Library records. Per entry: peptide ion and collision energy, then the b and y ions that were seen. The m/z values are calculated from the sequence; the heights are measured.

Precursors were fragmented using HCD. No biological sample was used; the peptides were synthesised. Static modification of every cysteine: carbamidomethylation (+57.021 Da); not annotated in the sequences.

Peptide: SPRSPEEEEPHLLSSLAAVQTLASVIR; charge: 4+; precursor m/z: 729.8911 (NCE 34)
175.119 68 y1
185.092 19 b2
288.203 14 y2
392.185 6 b7(2+)
444.269 8 y8(2+)
474.303 37 y4
545.341 100 y5
638.284 21 b11(2+)
658.425 56 y6
694.826 22 b12(2+)
751.368 44 b13(2+)
759.472 80 y7
794.884 20 b14(2+)
838.400 42 b15(2+)
887.531 74 y8
894.942 43 b16(2+)
930.460 85 b17(2+)
965.979 75 b18(2+)
1015.513 28 b19(2+)

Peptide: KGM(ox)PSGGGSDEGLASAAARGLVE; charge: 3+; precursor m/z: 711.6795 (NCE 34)
148.060 100 y1
167.083 6 b3(2+)
186.124 14 b2
247.129 47 y2
333.159 27 b3
417.234 4 y4
445.687 9 b10(2+)
510.209 10 b11(2+)
517.244 5 b5
538.719 37 b12(2+)
573.336 21 y5
574.265 5 b6
595.261 28 b13(2+)
630.780 15 b14(2+)
631.287 11 b7
644.373 43 y6
688.308 6 b8
715.410 75 y7
775.340 12 b9
786.447 47 y8
858.902 7 b19(2+)
873.479 99 y9
887.413 20 b20(2+)
890.367 16 b10
943.955 28 b21(2+)
944.516 77 y10
993.489 11 b22(2+)
1076.431 72 b12
1189.515 6 b13

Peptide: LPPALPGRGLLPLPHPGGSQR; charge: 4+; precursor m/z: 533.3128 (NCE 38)
175.119 9 y1
211.144 10 b2
301.156 15 y6(2+)
369.686 3 y7(2+)
379.234 3 b4
418.212 6 y8(2+)
430.261 3 b9(2+)
447.231 5 y4
486.803 23 b10(2+)
504.252 15 y5
523.281 3 y10(2+)
543.345 4 b11(2+)
546.978 3 y16(3+)
584.672 1 y17(3+)
591.872 16 b12(2+)
601.305 100 y6
608.352 1 y18(3+)
640.702 6 y19(3+)
646.392 1 b7
738.364 8 y7
819.963 9 y16(2+)
835.417 24 y8
912.024 4 y18(2+)
948.501 1 y9
960.550 1 y19(2+)
972.599 3 b10
1045.554 2 y10
1085.683 23 b11
1182.736 3 b12

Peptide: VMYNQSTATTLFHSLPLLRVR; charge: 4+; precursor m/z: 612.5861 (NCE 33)
175.119 85 y1
231.116 57 b2
274.187 68 y2
477.316 14 y8(2+)
518.316 10 y13(3+)
545.846 39 y9(2+)
575.677 15 y15(3+)
604.688 10 y16(3+)
619.380 63 y10(2+)
647.374 10 y17(3+)
675.922 39 y11(2+)
776.970 79 y13(2+)
812.488 87 y14(2+)
863.012 66 y15(2+)
906.528 100 y16(2+)
970.557 29 y17(2+)
1027.579 12 y18(2+)

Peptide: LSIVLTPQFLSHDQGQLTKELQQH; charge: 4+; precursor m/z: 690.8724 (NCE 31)
156.077 30 y1
201.123 35 b2
284.135 5 y2
314.207 25 b3
391.711 2 y6(2+)
412.194 3 y3
413.276 14 b4
442.235 3 y7(2+)
498.777 3 y8(2+)
521.262 1 y13(3+)
525.278 6 y4
526.360 1 b5
550.273 1 y14(3+)
562.807 1 y9(2+)
591.317 2 y10(2+)
636.990 2 y16(3+)
654.321 7 y5
655.347 7 y11(2+)
679.676 3 y17(3+)
712.027 100 y18(3+)
712.860 4 y12(2+)
745.710 36 y19(3+)
781.390 6 y13(2+)
782.416 10 y6
783.405 11 y20(3+)
816.427 6 y21(3+)
824.906 16 y14(2+)
854.122 1 y22(3+)
881.448 11 y15(2+)
882.968 1 b16(2+)
883.463 10 y7
954.982 19 y16(2+)
996.547 4 y8
1019.011 4 y17(2+)
1067.537 43 y18(2+)
1118.061 10 y19(2+)
1124.606 1 y9
1174.603 7 y20(2+)
1181.627 2 y10
1224.138 1 y21(2+)
1309.686 1 y11
1424.713 1 y12
1561.772 1 y13
1648.804 1 y14

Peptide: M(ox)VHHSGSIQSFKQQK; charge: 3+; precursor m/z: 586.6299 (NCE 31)
147.113 34 y1
376.661 37 b7(2+)
383.216 22 y6(2+)
384.170 23 b3
403.230 15 y3
447.246 17 y7(2+)
497.232 36 b9(2+)
503.788 14 y8(2+)
521.229 38 b4
531.325 31 y4
619.330 29 y11(2+)
678.393 22 y5
687.860 69 y12(2+)
742.359 13 b13(2+)
752.314 49 b7
756.389 54 y13(2+)
765.425 100 y6
806.388 25 b14(2+)
865.398 36 b8
893.484 33 y7

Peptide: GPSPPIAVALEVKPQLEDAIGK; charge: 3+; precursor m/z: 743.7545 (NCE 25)
147.113 16 y1
155.081 32 b2
204.134 24 y2
242.114 6 b3
339.166 39 b4
388.255 15 y4
485.764 21 y9(2+)
549.303 12 b6
599.346 30 y11(2+)
719.409 18 b8
720.409 20 y13(2+)
755.927 18 y14(2+)
805.462 10 y15(2+)
840.980 19 y16(2+)
903.530 10 b10
921.504 17 b18(2+)
946.049 100 y18(2+)
970.520 74 y9
1013.565 26 b20(2+)
1032.572 24 b11
1038.091 29 y20(2+)
1131.641 17 b12

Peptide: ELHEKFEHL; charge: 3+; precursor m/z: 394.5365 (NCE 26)
132.102 100 y1
269.161 24 y2
380.193 12 b3
392.703 28 b6(2+)
398.203 11 y3
470.238 55 y7(2+)
525.754 23 b8(2+)
526.780 15 y8(2+)
545.272 22 y4

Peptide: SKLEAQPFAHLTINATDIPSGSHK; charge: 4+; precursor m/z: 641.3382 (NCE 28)
147.113 2 y1
216.134 8 b2
284.172 2 y2
306.659 47 y6(2+)
329.182 4 b6(2+)
329.218 2 b3
363.201 6 y7(2+)
371.204 1 y3
377.708 1 b7(2+)
420.714 1 y8(2+)
428.225 3 y4
458.261 2 b4
471.238 3 y9(2+)
506.757 1 y10(2+)
515.257 9 y5
517.616 2 b14(3+)
529.298 2 b5
530.946 1 y15(3+)
541.295 4 b15(3+)
554.625 1 y16(3+)
555.291 2 b10(2+)
563.778 1 y11(2+)
574.977 2 b16(3+)
603.648 1 y17(3+)
611.833 2 b11(2+)
612.310 100 y6
613.320 30 b17(3+)
620.320 1 y12(2+)
635.999 2 y18(3+)
657.357 6 b6
662.356 5 b12(2+)
670.844 1 y13(2+)
683.365 1 b19(3+)
702.364 1 y20(3+)
718.898 7 b13(2+)
725.394 5 y7
727.386 2 y14(2+)
745.378 1 y21(3+)
775.920 19 b14(2+)
783.073 2 y22(3+)
795.915 1 y15(2+)
811.438 14 b15(2+)
831.434 1 y16(2+)
840.421 10 y8
861.962 3 b16(2+)
901.478 1 b8
919.476 46 b17(2+)
941.469 3 y9
953.495 3 y18(2+)
972.515 1 b9
976.018 4 b18(2+)
1012.506 1 y10
1109.574 1 b10
1222.658 1 b11

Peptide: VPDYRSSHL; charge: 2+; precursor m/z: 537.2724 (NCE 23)
132.102 1 y1
197.128 4 b2
269.161 3 y2
312.155 4 b3
381.698 12 y6(2+)
439.212 8 y7(2+)
443.225 1 y4
471.725 26 b8(2+)
487.738 100 y8(2+)
599.326 1 y5
631.320 1 b5
762.389 6 y6
805.384 3 b7
877.416 11 y7
942.443 2 b8
974.469 10 y8

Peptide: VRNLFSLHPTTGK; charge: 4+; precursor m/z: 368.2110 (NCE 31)
147.113 18 y1
185.614 2 b3(2+)
204.134 13 y2
242.156 2 b4(2+)
252.145 9 y5(2+)
256.177 17 b2
305.182 23 y3
320.674 43 y6(2+)
370.220 100 b3
377.216 5 y7(2+)
389.221 2 b10(3+)
406.230 19 y4
420.732 23 y8(2+)
457.589 1 y12(3+)
483.304 60 b4
494.267 8 y9(2+)
503.282 96 y5
630.372 2 b5
640.341 14 y6
717.404 1 b6
753.425 2 y7
840.457 3 y8

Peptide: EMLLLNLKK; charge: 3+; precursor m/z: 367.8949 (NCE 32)
147.113 33 y1
194.650 1 y3(2+)
251.671 6 y4(2+)
261.090 8 b2
275.208 51 y2
308.213 21 y5(2+)
364.755 18 y6(2+)
388.292 31 y3
421.297 3 y7(2+)
502.335 82 y4
615.419 100 y5
728.503 34 y6
841.587 2 y7

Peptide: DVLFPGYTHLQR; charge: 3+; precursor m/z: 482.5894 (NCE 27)
175.119 1 y1
215.103 18 b2
277.164 1 y4(2+)
303.178 1 y2
327.688 1 y5(2+)
328.187 7 b3
409.219 2 y6(2+)
416.262 2 y3
437.730 5 y7(2+)
475.255 1 b4
486.257 100 y8(2+)
553.320 3 y4
559.791 21 y9(2+)
572.295 1 b10(2+)
616.333 3 y10(2+)
654.368 4 y5
817.432 2 y6
874.453 4 y7
971.506 7 y8

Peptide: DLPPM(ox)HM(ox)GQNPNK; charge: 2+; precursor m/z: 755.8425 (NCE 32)
229.118 3 b2
358.208 14 y3
472.251 2 y4
544.734 2 y9(2+)
593.261 7 y10(2+)
641.787 100 y11(2+)
657.331 3 y6
707.318 2 b6
804.367 3 y7
941.426 3 y8
1185.514 10 y10